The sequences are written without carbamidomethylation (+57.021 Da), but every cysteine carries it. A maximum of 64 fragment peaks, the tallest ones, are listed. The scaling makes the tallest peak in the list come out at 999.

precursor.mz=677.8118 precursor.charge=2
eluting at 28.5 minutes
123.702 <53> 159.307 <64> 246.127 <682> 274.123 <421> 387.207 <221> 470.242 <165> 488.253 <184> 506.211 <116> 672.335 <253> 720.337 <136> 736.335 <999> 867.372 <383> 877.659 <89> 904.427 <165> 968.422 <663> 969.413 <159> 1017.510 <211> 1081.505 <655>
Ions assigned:
736.34  y6
867.37  y7
968.42  y8
1081.51  y9
274.12  b2
387.21  b3
488.25  b4
672.34  y6-CH4SO
904.43  y8-CH4SO
1017.51  y9-CH4SO
470.24  b4-H2O
246.13  a2
Interpretation: CILTMPETM[Oxidation]SR - 85% or CILTM[Oxidation]PETMSR - 5%
The doubt is over which residue is modified.
Elemental formula: C54H95N15O19S3
Mass error: -0.0 ppm
Explained intensity: 89%
Organism: Ferrimicrobium acidiphilum
Observed mass: 1353.609 Da

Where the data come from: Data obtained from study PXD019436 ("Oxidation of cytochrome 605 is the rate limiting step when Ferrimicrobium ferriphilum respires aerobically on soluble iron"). This sample is of Ferrimicrobium acidiphilum DSM 19497 origin. Conditions of this sample: strain: DSM 19497; material: cells. Cleavage enzyme: trypsin. Tandem mass spectra were obtained on Orbitrap Fusion by means of HCD fragmentation.